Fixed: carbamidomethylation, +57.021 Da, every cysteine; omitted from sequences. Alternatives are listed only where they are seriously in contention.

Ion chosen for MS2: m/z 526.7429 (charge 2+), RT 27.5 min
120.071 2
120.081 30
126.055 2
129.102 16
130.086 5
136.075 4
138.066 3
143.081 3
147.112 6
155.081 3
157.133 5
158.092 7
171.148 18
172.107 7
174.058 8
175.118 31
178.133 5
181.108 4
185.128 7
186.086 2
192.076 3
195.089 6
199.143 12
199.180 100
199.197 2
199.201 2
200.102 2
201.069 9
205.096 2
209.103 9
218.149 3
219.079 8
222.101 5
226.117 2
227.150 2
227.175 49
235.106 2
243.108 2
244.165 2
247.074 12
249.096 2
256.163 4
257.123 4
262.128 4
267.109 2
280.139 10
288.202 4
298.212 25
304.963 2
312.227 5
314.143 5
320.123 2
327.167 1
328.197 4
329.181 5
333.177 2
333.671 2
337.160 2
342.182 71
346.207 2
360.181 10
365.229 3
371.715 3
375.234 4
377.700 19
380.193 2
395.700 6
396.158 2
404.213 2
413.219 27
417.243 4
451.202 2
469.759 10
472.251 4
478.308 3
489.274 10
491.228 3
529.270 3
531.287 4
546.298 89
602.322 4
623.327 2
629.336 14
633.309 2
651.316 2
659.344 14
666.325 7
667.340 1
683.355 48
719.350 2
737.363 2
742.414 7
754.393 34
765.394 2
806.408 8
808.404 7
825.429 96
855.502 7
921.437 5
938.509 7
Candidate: MDFGANAQAK - 90%
Chemical formula: C44H69N13O15S | Calculated mass: 1051.4757 Da | Error: -4.2 ppm | From protein: Ankyrin repeat and SOCS box protein 9 (Asb9, Q91ZT8) | Position in protein: 215-224 | Taxon: Mus musculus | Observed mass: 1051.471 Da
Interpreted peaks: {"120.081": "imm. F", "129.102": "y1-H2O", "130.086": "y1-NH3", "147.112": "y1", "218.149": "y2", "219.079": "a2", "247.074": "b2", "328.197": "y3-H2O", "329.181": "y3-NH3", "346.207": "y3", "417.243": "y4", "531.287": "y5", "602.322": "y6", "659.344": "y7", "806.408": "y8", "921.437": "y9"}

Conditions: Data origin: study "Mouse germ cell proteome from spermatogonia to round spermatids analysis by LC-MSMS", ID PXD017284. In terms of species, the sample is from Mus musculus. Sample conditions: material: male germ cells; fraction: fraction 5. Cleaved with trypsin. The instrument was Q Exactive HF, and the fragmentation method was HCD.